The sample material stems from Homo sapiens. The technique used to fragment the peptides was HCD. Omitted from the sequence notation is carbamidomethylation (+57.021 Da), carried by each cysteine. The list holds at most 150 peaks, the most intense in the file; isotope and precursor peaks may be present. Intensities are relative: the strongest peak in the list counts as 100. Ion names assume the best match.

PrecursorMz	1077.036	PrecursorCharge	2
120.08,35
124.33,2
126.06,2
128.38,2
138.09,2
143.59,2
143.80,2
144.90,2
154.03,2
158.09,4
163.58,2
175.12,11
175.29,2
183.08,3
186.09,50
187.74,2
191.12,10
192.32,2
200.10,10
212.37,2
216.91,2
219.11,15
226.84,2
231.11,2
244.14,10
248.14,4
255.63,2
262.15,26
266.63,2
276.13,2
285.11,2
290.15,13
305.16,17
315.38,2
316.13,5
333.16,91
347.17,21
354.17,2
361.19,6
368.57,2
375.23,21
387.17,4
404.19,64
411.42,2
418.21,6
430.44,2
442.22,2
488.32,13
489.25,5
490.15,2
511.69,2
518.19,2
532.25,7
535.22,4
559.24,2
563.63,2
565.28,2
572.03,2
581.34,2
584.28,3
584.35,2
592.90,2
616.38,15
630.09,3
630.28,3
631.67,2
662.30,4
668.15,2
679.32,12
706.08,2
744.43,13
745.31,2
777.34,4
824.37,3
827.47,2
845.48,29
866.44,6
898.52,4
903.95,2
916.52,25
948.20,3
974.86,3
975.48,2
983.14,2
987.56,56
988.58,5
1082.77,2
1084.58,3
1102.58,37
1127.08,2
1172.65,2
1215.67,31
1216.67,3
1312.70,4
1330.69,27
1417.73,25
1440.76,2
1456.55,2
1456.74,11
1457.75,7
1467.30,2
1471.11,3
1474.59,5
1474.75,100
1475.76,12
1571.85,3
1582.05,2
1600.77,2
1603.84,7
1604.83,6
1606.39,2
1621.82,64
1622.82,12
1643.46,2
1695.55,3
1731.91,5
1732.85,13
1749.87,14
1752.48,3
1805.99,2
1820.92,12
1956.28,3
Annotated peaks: immonium F (120.08) | a2 (158.09) | y1 (175.12) | b2 (186.09) | int(AF-CO) (191.12) | int(AQ) (200.10) | int(AF) (219.11) | y2-H2O (244.14) | int(QF-CO) (248.14) | y2 (262.15) | int(QF) (276.13) | int(AFA) (290.15) | a3 (305.16) | b3 (333.16) | int(FAQ) (347.17) | y3 (375.23) | b4 (404.19) | int(AFAQ) (418.21) | y4 (488.32) | b5 (532.25) | y5 (616.38) | b6-NH3 (662.30) | b6 (679.32) | y6 (744.43) | y7-H2O (827.47) | y7 (845.48) | y16-H2O^2+ (866.44) | y8-H2O (898.52) | y8 (916.52) | y18-H2O^2+ (975.48) | y9 (987.56) | y10-H2O (1084.58) | y10 (1102.58) | y11 (1215.67) | y11 iso1 (1216.67) | y12 (1330.69) | y13 (1417.73) | y14-H2O (1456.74) | y14-H2O iso1 (1457.75) | y14 (1474.75) | y14 iso1 (1475.76) | y15 (1621.82) | y15 iso1 (1622.82) | y16-NH3 (1732.85) | y16 (1749.87) | y17 (1820.92)
Peptide: [+43.0058]-AAFAQFGSDLDAATQQLLSR [confident]
Mods: carbamylation on the N-terminus
Formula: C93H145N27O32
Calculated mass: 2152.0549 Da
Species: Homo sapiens
Order not fixed by the main ion series: A1-A2